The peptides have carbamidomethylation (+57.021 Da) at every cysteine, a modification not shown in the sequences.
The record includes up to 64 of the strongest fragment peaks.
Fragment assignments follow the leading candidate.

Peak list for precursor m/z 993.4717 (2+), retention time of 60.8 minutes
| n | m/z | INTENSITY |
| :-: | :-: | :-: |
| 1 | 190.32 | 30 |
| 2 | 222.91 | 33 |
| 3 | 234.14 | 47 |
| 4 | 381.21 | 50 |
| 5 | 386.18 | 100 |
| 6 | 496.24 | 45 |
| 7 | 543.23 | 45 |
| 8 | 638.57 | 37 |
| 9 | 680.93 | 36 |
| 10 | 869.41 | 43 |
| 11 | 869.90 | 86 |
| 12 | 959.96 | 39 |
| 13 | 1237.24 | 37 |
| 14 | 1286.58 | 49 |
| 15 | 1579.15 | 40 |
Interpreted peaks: 234.14 y2 | 381.21 y3 | 386.18 b3 | 496.24 y4 | 869.41 y15(2+) | 869.90 y15(2+) M+1 | 1286.58 y11
Sequence: TFHNTVDNSDVLFDFSK
Reliability: fairly high, 90%
PTMs: none | Precursor error: +6.1 ppm | Explained intensity: 59% | Bond coverage: 6 of 16 | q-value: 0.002 | Protein match: Glucose-6-phosphate isomerase (ASPBRDRAFT_43188, A0A1L9UJF7) | Protein positions: 46-62 | Organism: Aspergillus brasiliensis | Observed mass: 1984.929 Da

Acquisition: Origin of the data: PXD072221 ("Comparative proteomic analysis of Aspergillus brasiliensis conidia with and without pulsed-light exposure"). Sample organism: Aspergillus brasiliensis CBS 101740. Shotgun proteomics compared Aspergillus brasiliensis conidia exposed to a high-fluence pulsed-light treatment (xenon lamp) with untreated conidia, to assess molecular alterations such as oxidative damage. Four biological replicates per condition, label-free. Recorded for this sample: strain: CBS 101740; material: conidia; treatment: pulsed light; dose: 1.24 J/cm2. The protease used was trypsin. The spectra were recorded on Q Exactive HF.